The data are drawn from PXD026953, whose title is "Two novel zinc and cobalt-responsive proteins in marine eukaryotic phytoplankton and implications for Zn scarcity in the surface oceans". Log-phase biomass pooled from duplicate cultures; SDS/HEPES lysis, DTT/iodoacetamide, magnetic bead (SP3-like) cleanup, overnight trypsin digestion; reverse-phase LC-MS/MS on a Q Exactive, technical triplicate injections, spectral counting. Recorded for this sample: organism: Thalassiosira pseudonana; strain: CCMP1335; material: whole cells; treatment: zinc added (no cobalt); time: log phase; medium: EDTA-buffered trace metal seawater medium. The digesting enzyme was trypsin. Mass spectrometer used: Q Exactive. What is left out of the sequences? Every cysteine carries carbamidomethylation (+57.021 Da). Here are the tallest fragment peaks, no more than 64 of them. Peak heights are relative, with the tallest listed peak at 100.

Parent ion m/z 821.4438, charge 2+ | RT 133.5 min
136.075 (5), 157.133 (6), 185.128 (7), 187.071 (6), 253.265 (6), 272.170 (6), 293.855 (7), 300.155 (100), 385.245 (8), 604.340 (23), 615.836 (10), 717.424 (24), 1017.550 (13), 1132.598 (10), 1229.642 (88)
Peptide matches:
- IADLPDNSVIGTASLR (0.90)
Modified residues: none; Chemical formula: C70H120N20O25; Calculated monoisotopic mass: 1640.8733 Da; Matched intensity: 83%; Bond coverage: 6 of 15; Precursor neutral mass: 1640.873 Da; Residues the ladder does not order: I1-A2, D6-V9, G11-R16
Assignments:
604.340 → y6
717.424 → y7
1132.598 → y11
1229.642 → y12
185.128 → b2
300.155 → b3
157.133 → a2
187.071 → AD internal